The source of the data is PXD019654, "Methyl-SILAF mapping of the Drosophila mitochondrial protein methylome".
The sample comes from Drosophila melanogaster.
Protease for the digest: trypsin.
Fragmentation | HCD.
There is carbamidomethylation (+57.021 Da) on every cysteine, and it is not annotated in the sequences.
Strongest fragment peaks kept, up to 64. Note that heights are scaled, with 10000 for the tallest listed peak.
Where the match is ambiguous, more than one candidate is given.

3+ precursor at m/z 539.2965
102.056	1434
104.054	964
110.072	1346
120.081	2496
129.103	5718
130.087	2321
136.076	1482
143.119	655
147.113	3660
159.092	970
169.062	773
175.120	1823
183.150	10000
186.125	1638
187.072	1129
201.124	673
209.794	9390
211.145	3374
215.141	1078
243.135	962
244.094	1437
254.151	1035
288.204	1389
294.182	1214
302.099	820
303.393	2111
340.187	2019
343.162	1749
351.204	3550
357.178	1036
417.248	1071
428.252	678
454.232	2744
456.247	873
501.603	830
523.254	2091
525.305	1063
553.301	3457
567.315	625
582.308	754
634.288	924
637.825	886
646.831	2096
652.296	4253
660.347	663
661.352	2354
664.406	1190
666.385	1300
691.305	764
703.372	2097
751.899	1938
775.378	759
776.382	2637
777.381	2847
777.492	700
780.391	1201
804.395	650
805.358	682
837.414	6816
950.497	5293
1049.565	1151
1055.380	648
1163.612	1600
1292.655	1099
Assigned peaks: 147.113 y1+ +K | 294.182 y2+ +F | 351.204 y3+ +G | 523.254 y5+ +GD | 652.296 y6+ +E | 780.391 y7+ +K | 837.414 y8+ +G | 950.497 y9+ +L | 1049.565 y10+ +V | 1163.612 y11+ +N | 582.308 y11++ | 1292.655 y12+ +E | 646.831 y12++ | 703.372 y13++ +I | 751.899 y14++ +P | 501.603 y14+++ | 211.145 b2+ +IP | 567.315 b5+ +IEN | 666.385 b6+ +V | 129.103 y1-H2O+ | 130.087 y1-NH3+ | 634.288 y6-H2O+ | 637.825 y12-H2O++ | 183.150 a2+ | 169.062 int. EG-H2O | 186.125 int. GK | 187.072 int. EG | 215.141 int. IE-CO | 243.135 int. IE | 244.094 int. EN | 302.099 int. EGD | 340.187 int. PIE | 343.162 int. ENV | 357.178 int. IEN | 428.252 int. LGKE | 454.232 int. PIEN | 456.247 int. IENV | 553.301 int. PIENV | 102.056 imm E | 120.081 imm F
Plausible peptides:
1. IPIENVLGKEGDGFK | 99%
Molecular formula: C73H118N18O23 | Calculated mass: 1614.8617 Da | Precursor error: +3.7 ppm | Share of listed intensity explained: 70% | Cleavages seen: 13 of 14 | Measured neutral mass: 1614.868 Da | Order taken from the database: G11-D12